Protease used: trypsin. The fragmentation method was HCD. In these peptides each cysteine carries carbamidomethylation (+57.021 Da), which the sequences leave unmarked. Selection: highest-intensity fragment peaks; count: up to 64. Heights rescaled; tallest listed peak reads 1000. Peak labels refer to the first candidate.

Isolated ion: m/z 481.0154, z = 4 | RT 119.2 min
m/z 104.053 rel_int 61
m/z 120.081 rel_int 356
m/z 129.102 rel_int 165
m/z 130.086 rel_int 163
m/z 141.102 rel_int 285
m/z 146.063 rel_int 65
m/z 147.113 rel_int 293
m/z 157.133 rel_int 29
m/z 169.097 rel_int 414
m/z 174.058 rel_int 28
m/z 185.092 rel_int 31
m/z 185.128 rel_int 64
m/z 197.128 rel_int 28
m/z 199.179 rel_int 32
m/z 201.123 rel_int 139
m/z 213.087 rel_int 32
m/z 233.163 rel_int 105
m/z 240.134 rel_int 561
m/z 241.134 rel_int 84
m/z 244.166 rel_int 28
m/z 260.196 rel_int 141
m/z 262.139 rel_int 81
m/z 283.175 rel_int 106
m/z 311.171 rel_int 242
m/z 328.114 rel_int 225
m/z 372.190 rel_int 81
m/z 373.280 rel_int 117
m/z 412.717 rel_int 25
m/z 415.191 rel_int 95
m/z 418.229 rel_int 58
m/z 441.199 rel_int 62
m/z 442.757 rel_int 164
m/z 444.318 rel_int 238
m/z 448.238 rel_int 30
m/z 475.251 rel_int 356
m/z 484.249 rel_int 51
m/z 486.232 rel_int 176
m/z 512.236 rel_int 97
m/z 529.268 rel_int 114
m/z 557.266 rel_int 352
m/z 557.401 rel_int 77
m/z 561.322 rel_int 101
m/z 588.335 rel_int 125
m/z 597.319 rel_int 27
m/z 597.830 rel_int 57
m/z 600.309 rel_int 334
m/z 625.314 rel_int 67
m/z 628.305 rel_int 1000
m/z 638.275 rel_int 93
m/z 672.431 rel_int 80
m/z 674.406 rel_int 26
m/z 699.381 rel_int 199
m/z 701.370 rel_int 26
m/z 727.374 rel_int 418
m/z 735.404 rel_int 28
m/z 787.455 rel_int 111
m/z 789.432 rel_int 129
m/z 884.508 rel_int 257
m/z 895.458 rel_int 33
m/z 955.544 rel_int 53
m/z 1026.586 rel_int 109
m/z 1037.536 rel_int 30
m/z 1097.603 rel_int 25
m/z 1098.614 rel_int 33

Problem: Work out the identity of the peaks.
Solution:
147.113,y1 +K
260.196,y2 +L
373.280,y3 +L
444.318,y4 +A
557.401,y5 +L
672.431,y6 +D
787.455,y7 +D
884.508,y8 +P
442.757,y8^2
955.544,y9 +A
1026.586,y10 +A
415.191,b3 +REE
486.232,b4 +A
557.266,b5 +A
628.305,b6 +A
727.374,b7 +V
412.717,b8^2 +P
895.458,b9 +A
448.238,b9^2
1037.536,b11 +AA
625.314,b13^2 +PD
129.102,y1-H2O
130.086,y1-NH3
600.309,a6
699.381,a7
141.102,int. PA-CO
157.133,int. LA-CO
169.097,int. PA
185.092,int. PD-CO
185.128,int. LA
197.128,int. VP
213.087,int. PD
240.134,int. PAA
311.171,int. PAAA
328.114,int. PDD
441.199,int. PDDL
512.236,int. PDDLA

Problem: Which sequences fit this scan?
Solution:
  REEAAAVPAAAPDDLALLK [firm]

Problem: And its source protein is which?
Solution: Protein LYRIC (MTDH, Q86UE4), residues 89 to 107.

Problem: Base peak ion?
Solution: The peak at m/z 628.305 is assigned to b6, which represents the first 6 residues (REEAAA), charge 1+.

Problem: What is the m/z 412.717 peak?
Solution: m/z 412.717 represents b8^2, namely the first 8 residues (REEAAAVP), charge 2+.

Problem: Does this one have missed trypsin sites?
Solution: Yes, 1; the enzyme did not cut after R1.